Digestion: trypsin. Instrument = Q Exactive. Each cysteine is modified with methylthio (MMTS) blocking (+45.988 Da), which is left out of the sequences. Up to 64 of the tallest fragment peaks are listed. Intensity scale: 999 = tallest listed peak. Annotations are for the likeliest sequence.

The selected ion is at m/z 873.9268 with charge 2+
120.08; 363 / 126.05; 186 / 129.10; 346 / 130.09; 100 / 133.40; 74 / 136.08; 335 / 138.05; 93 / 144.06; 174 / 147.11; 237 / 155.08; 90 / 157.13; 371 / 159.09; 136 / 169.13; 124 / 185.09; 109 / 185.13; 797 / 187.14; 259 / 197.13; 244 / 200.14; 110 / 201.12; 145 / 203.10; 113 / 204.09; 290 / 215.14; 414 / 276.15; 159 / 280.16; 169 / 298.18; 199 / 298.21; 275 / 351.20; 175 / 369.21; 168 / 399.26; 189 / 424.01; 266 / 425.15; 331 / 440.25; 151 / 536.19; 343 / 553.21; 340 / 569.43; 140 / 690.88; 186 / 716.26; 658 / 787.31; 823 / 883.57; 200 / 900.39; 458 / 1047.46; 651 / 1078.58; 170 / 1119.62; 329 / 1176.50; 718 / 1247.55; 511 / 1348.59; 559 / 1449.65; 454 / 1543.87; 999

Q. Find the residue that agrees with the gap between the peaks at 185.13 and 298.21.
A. Gap: 113.08 | Match: leucine or isoleucine (L/I) | Residue mass: 113.08

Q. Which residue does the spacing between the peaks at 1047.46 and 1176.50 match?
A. Gap: 129.04 | Match: glutamate (E) | Residue mass: 129.04

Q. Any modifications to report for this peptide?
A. Negative.

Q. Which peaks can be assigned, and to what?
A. 147.11 = y1+ +K; 276.15 = y2+ +E; 425.15 = y3+ +C; 553.21 = y4+ +Q; 787.31 = y6+ +AY; 900.39 = y7+ +L; 1047.46 = y8+ +F; 1176.50 = y9+ +E; 1247.55 = y10+ +A; 1348.59 = y11+ +T; 1449.65 = y12+ +T; 185.13 = b2+ +LA; 298.21 = b3+ +L; 399.26 = b4+ +T; 129.10 = y1-H2O+; 130.09 = y1-NH3+; 536.19 = y4-NH3+; 157.13 = a2+; 185.09 = int. TT-H2O; 187.14 = int. LT-CO; 197.13 = int. LT-H2O; 203.10 = int. TT; 215.14 = int. LT; 120.08 = immonium F; 136.08 = immonium Y

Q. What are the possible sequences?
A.
  LALTTAEFLAYQCEK [0.99]

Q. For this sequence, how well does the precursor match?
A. The theoretical m/z is 873.9257, which gives an error of +1.3 ppm.

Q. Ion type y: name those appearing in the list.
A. y1, y2, y3, y4, y6, y7, y8, y9, y10, y11 and y12.

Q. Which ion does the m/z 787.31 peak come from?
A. Ion y6+ is the peak at m/z 787.31: the last 6 residues (AYQCEK), charge 1+.

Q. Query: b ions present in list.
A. b2, b3 and b4.